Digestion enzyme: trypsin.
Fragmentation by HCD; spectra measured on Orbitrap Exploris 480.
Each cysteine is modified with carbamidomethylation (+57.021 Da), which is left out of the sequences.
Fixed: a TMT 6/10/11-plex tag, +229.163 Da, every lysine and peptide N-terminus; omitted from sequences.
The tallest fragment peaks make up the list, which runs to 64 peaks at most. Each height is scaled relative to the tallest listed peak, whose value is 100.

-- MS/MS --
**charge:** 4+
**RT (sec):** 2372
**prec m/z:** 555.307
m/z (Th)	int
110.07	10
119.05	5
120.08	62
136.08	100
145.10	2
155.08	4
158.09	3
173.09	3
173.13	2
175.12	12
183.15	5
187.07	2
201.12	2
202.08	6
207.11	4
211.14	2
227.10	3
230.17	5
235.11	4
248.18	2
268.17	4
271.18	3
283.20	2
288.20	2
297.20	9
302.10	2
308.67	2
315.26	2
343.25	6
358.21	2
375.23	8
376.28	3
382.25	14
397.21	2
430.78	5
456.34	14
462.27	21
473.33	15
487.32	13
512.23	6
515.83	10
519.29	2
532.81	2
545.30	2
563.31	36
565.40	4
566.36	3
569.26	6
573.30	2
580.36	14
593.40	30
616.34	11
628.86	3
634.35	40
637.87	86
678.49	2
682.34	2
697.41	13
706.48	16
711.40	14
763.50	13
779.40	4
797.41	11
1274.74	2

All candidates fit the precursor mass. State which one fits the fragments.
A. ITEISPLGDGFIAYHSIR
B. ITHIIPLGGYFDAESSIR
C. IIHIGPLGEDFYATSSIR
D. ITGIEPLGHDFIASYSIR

IIHIGPLGEDFYATSSIR (C).

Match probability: 99%
Annotated peaks: imm(Y) at 136.08, b10^2+ at 637.87, imm(F) at 120.08, y6 at 634.35, y5 at 563.31, b3 at 593.40, y4 at 462.27, b4 at 706.48, b5^2+ at 382.25, b9^2+ at 580.36, b2 at 456.34, b11^2+ at 711.40, b5 at 763.50, b7^2+ at 487.32, y1 at 175.12, y6-18 at 616.34, y7 at 797.41, imm(H) at 110.07, b8^2+ at 515.83, b3^2+ at 297.20, y3 at 375.23, PLGED internal at 512.23, b1 at 343.25, PL-28 internal at 183.15, whole tag at 230.17, b6^2+ at 430.78, GP internal at 155.08, y7-18 at 779.40, a3 at 565.40, YA-28 internal at 207.11, IGP internal at 268.17, YA internal at 235.11, y2-17 at 271.18, AT internal at 173.09, y1-17 at 158.09, b10-18^2+ at 628.86, y2 at 288.20, AT-28 internal at 145.10, SI-28 internal at 173.13, a1 at 315.26, SI internal at 201.12, y5-18 at 545.30, a4 at 678.49, PL internal at 211.14, GE internal at 187.07, y6-18^2+ at 308.67, GED internal at 302.10, PLGE internal at 397.21, y3-17 at 358.21, b10 at 1274.74